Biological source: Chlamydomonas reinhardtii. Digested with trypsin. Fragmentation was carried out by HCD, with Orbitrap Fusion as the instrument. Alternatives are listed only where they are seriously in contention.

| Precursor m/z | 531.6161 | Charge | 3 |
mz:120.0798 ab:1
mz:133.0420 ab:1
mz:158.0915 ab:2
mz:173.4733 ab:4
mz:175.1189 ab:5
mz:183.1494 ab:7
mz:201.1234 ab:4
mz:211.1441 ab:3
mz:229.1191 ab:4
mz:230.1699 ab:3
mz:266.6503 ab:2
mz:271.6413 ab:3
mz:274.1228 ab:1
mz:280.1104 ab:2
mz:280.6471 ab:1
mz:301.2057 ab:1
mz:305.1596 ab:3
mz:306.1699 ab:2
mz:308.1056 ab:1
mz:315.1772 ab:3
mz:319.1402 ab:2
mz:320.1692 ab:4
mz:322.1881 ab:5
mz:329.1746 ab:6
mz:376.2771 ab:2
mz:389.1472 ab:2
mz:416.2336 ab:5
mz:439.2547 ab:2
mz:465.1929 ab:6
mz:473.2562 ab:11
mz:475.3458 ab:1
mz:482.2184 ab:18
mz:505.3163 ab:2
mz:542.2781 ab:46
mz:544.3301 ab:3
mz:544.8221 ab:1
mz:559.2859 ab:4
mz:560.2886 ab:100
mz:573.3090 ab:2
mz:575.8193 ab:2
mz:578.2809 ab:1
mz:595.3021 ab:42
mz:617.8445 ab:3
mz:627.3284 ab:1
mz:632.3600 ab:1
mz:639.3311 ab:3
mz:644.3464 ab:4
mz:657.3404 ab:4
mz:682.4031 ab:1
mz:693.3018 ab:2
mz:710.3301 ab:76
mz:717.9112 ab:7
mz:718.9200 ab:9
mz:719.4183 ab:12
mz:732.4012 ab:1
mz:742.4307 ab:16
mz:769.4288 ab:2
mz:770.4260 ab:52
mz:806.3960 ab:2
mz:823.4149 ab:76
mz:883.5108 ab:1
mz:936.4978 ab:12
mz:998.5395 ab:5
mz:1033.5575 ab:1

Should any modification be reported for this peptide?
Modified: yes (a TMT 6/10/11-plex tag on the N-terminus and carbamidomethylation on C10).

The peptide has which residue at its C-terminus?
It is arginine (R).

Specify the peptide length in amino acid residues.
Its length is 12 residues.

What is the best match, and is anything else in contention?
(tmt)-ADGSPIIDIC(cam)FR
Assignment confidence: 99%

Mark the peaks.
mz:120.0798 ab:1 [imm(F)]
mz:133.0420 ab:1 [imm(C(cam))]
mz:158.0915 ab:2 [y1-NH3]
mz:173.4733 ab:4 [unknown]
mz:175.1189 ab:5 [y1]
mz:183.1494 ab:7 [int. PI-CO]
mz:201.1234 ab:4 [int. ID-CO]
mz:211.1441 ab:3 [int. PI]
mz:229.1191 ab:4 [int. ID]
mz:230.1699 ab:3 [cleaved tag]
mz:266.6503 ab:2 [unknown]
mz:271.6413 ab:3 [unknown]
mz:274.1228 ab:1 [int. IC(cam)]
mz:280.1104 ab:2 [int. C(cam)F-CO]
mz:280.6471 ab:1 [unknown]
mz:301.2057 ab:1 [b1]
mz:305.1596 ab:3 [y2-NH3]
mz:306.1699 ab:2 [unknown]
mz:308.1056 ab:1 [int. C(cam)F]
mz:315.1772 ab:3 [unknown]
mz:319.1402 ab:2 [unknown]
mz:320.1692 ab:4 [unknown]
mz:322.1881 ab:5 [y2]
mz:329.1746 ab:6 [unknown]
mz:376.2771 ab:2 [unknown]
mz:389.1472 ab:2 [int. DIC(cam)]
mz:416.2336 ab:5 [b2]
mz:439.2547 ab:2 [int. PIID]
mz:465.1929 ab:6 [y3-NH3]
mz:473.2562 ab:11 [b3]
mz:475.3458 ab:1 [unknown]
mz:482.2184 ab:18 [y3]
mz:505.3163 ab:2 [unknown]
mz:542.2781 ab:46 [b4-H2O]
mz:544.3301 ab:3 [unknown]
mz:544.8221 ab:1 [unknown]
mz:559.2859 ab:4 [unknown]
mz:560.2886 ab:100 [b4]
mz:573.3090 ab:2 [unknown]
mz:575.8193 ab:2 [unknown]
mz:578.2809 ab:1 [y4-NH3]
mz:595.3021 ab:42 [y4]
mz:617.8445 ab:3 [unknown]
mz:627.3284 ab:1 [unknown]
mz:632.3600 ab:1 [unknown]
mz:639.3311 ab:3 [b5-H2O]
mz:644.3464 ab:4 [unknown]
mz:657.3404 ab:4 [b5]
mz:682.4031 ab:1 [unknown]
mz:693.3018 ab:2 [y5-NH3]
mz:710.3301 ab:76 [y5]
mz:717.9112 ab:7 [unknown]
mz:718.9200 ab:9 [unknown]
mz:719.4183 ab:12 [unknown]
mz:732.4012 ab:1 [unknown]
mz:742.4307 ab:16 [a6]
mz:769.4288 ab:2 [unknown]
mz:770.4260 ab:52 [b6]
mz:806.3960 ab:2 [unknown]
mz:823.4149 ab:76 [y6]
mz:883.5108 ab:1 [b7]
mz:936.4978 ab:12 [y7]
mz:998.5395 ab:5 [b8]
mz:1033.5575 ab:1 [y8]

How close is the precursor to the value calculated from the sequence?
We calculate m/z 531.6150, so the error is +2.1 ppm.

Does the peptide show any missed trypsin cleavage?
No, none.

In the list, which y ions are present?
y1, y2, y3, y4, y5, y6, y7 and y8.

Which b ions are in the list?
b1, b2, b3, b4, b5, b6, b7 and b8.